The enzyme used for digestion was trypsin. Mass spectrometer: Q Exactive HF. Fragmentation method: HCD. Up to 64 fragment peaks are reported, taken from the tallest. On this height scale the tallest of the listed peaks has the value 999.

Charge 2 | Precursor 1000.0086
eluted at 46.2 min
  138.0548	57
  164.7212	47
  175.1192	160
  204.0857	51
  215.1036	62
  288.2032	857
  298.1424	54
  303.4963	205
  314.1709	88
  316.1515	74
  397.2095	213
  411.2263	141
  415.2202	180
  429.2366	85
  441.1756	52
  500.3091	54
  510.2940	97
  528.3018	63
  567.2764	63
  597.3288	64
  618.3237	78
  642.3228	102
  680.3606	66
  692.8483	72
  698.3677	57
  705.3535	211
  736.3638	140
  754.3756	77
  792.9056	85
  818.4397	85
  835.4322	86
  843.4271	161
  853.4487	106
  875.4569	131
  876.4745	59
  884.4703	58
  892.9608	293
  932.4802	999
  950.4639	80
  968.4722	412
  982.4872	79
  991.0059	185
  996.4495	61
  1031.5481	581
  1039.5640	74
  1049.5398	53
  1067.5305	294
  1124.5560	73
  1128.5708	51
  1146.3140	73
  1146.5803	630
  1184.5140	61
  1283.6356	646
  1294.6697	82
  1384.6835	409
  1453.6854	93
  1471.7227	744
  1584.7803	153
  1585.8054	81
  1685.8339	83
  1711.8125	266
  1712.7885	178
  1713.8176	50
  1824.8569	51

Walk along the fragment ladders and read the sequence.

The precursor appears at m/z 1000.0086 with charge 2+; its neutral mass is 1998.003 Da.

y ions: C-terminus first, starting mass water plus a proton (19.018):
y1 175.1192: +156.1014 = R
y2 288.2032: +113.0840 = L/I
y ion 618.3237: +330.1205 = a gap (residues unknown)
y ion 705.3535: +87.0298 = S
y ion 818.4397: +113.0862 = L/I
y ion 875.4569: +57.0172 = G
y ion 932.4802: +57.0233 = G
y ion 1031.5481: +99.0679 = V
y ion 1146.5803: +115.0322 = D
y ion 1283.6356: +137.0553 = H
y ion 1384.6835: +101.0479 = T
y ion 1471.7227: +87.0392 = S
Subtracting the last y ion from MH+: 527.29 = a gap (residues unknown)

b ladder (N-terminus first), start = proton (1.007):
b2 215.1036: +214.0963 = a gap that may be D + V (this step gives no order)
b3 314.1709: +99.0673 = V
b4 415.2202: +101.0493 = T
b5 528.3018: +113.0816 = L/I
b ion 853.4487: +325.1469 = a gap (residues unknown)
b ion 968.4722: +115.0235 = D
b ion 1067.5305: +99.0583 = V
b ion 1124.5560: +57.0255 = G
b ion 1294.6697: +170.1137 = a gap that may be A + V, or G + L/I (this step gives no order)
b ion 1711.8125: +417.1428 = a gap (residues unknown)
The gap from the last b ion to the whole peptide (MH+, less water) is 269.19, which corresponds to a gap that may be L/I + R (this step gives no order)

That gives <214.0963>VTLSTHDVGGLS<330.1205>LR; these steps do not settle the rest. L is written for L/I.

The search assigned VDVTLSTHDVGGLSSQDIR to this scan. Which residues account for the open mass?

VD accounts for the 214.0963 gap (calc. 214.095).
SQD accounts for the 330.1205 gap (calc. 330.118).
Calculated mass 1998.002 Da; observed 1998.003 Da.

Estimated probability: 99%
Assignments:
| m/z | ion |
|---|---|
| 175.1192 | y1 |
| 288.2032 | y2 |
| 618.3237 | y5 |
| 705.3535 | y6 |
| 818.4397 | y7 |
| 875.4569 | y8 |
| 932.4802 | y9 |
| 1031.5481 | y10 |
| 1146.5803 | y11 |
| 1283.6356 | y12 |
| 642.3228 | y12^2+ |
| 1384.6835 | y13 |
| 692.8483 | y13^2+ |
| 1471.7227 | y14 |
| 736.3638 | y14^2+ |
| 1584.7803 | y15 |
| 792.9056 | y15^2+ |
| 1685.8339 | y16 |
| 843.4271 | y16^2+ |
| 892.9608 | y17^2+ |
| 950.4639 | y18^2+ |
| 215.1036 | b2 |
| 314.1709 | b3 |
| 415.2202 | b4 |
| 528.3018 | b5 |
| 853.4487 | b8 |
| 968.4722 | b9 |
| 1067.5305 | b10 |
| 1124.5560 | b11 |
| 1294.6697 | b13 |
| 1711.8125 | b17 |
| 1128.5708 | y11-H2O |
| 1453.6854 | y14-H2O |
| 397.2095 | b4-H2O |
| 510.2940 | b5-H2O |
| 597.3288 | b6-H2O |
| 698.3677 | b7-H2O |
| 835.4322 | b8-H2O |
| 1049.5398 | b10-H2O |
| 500.3091 | a5 |
| 991.0059 | parent-H2O^2+ |
| 298.1424 | int DVT-H2O |
| 316.1515 | int DVT |
| 429.2366 | int DVTL |
| 441.1756 | int STHD |